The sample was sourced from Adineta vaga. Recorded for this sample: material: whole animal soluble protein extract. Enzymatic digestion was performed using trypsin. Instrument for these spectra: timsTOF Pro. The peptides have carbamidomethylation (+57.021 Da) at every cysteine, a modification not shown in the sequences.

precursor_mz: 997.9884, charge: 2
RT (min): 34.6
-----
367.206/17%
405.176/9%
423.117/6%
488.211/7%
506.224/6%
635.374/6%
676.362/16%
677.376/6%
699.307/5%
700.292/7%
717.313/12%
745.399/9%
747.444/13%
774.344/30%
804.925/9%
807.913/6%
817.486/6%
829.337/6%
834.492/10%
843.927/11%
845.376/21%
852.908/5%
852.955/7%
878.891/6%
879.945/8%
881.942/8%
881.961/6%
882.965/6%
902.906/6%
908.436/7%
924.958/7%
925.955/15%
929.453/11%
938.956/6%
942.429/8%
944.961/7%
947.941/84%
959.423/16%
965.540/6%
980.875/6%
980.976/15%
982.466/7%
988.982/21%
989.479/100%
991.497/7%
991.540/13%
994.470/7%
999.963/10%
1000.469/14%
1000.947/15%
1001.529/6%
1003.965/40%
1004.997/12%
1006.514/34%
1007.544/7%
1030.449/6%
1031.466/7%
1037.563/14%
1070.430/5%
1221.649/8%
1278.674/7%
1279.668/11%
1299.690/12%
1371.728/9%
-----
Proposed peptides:
1. HTKPGLLSMANAGPNTNGSQ (99%)
Intensity explained: 41% | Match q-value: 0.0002 | Precursor neutral mass: 1993.962 Da | Order taken from the database: T2-K3, P4-L7, P14-N15, N17-S19
Annotated peaks:
-----
367.206/17% = b3
405.176/9% = y4
423.117/6% = none
488.211/7% = y5-H2O
506.224/6% = y5
635.374/6% = none
676.362/16% = none
677.376/6% = none
699.307/5% = y7-H2O
700.292/7% = y7-NH3
717.313/12% = y7
745.399/9% = b15++
747.444/13% = b7
774.344/30% = y8
804.925/9% = none
807.913/6% = none
817.486/6% = none
829.337/6% = none
834.492/10% = b8
843.927/11% = b17-H2O++
845.376/21% = y9
852.908/5% = none
852.955/7% = none
878.891/6% = none
879.945/8% = none
881.942/8% = none
881.961/6% = none
882.965/6% = none
902.906/6% = none
908.436/7% = none
924.958/7% = b19++
925.955/15% = none
929.453/11% = y19++
938.956/6% = none
942.429/8% = none
944.961/7% = none
947.941/84% = none
959.423/16% = y10
965.540/6% = b9
980.875/6% = none
980.976/15% = none
982.466/7% = none
988.982/21% = prec-H2O++
989.479/100% = prec-NH3++
991.497/7% = none
991.540/13% = none
994.470/7% = none
999.963/10% = none
1000.469/14% = none
1000.947/15% = none
1001.529/6% = none
1003.965/40% = none
1004.997/12% = none
1006.514/34% = none
1007.544/7% = none
1030.449/6% = y11
1031.466/7% = none
1037.563/14% = none
1070.430/5% = none
1221.649/8% = b12
1278.674/7% = b13
1279.668/11% = none
1299.690/12% = none
1371.728/9% = none
-----